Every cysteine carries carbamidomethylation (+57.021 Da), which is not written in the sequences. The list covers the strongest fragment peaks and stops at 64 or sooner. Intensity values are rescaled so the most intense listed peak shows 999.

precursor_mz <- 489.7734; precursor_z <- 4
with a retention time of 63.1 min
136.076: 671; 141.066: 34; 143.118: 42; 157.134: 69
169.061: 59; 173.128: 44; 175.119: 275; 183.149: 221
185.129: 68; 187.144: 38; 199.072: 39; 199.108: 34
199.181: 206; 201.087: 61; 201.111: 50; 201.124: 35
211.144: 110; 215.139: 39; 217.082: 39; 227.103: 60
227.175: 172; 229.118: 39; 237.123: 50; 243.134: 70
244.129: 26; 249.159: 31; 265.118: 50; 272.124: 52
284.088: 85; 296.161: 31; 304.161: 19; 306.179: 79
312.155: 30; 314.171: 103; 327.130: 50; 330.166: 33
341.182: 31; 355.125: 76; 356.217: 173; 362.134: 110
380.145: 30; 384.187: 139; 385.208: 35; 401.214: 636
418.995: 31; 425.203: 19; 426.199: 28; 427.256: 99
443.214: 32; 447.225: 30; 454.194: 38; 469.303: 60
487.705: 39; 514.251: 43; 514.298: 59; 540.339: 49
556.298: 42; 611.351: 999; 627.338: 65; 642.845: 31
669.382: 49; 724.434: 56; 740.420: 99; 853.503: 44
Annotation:
immonium Y	136.076
int LA-CO	157.134
y1+	175.119
int IP-CO	183.149
int LA	185.129
int DT-H2O	199.072
int PE-CO	199.108
a2+	199.181
int AE	201.087
y3++	201.111
int LD-CO	201.124
int IP	211.144
int IE-CO	215.139
int DT	217.082
int PE	227.103
b2+	227.175
int LD	229.118
int TY-CO	237.123
int IE	243.134
int TY	265.118
int AEA	272.124
int ELA-H2O	296.161
y2+	304.161
y5++	306.179
int LDT-H2O	312.155
int ELA	314.171
int LDT	330.166
b3+	356.217
int DTY-H2O	362.134
int DTY	380.145
y3-NH3+	384.187
int LAEA	385.208
y3+	401.214
int IELA	427.256
int ELAE	443.214
b4+	469.303
y4+	514.298
b5+	540.339
y5+	611.351
b6+	669.382
y6+	724.434
b7+	740.420
b8+	853.503
Best hit: IIELAEALDTYIPLPER
Match confidence: confident
Molecular formula: C90H146N20O28
Calculated monoisotopic mass: 1955.0615 Da
Explained intensity: 86%
Bond coverage: 13 of 16
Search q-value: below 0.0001
Measured neutral mass: 1955.064 Da
Order taken from the database: D9-Y11

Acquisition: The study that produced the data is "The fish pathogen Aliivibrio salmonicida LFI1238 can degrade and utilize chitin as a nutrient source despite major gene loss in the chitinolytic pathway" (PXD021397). Organism: Aliivibrio salmonicida LFI1238. Proteins were proteolysed with trypsin. Instrument: Q Exactive; fragmentation: HCD.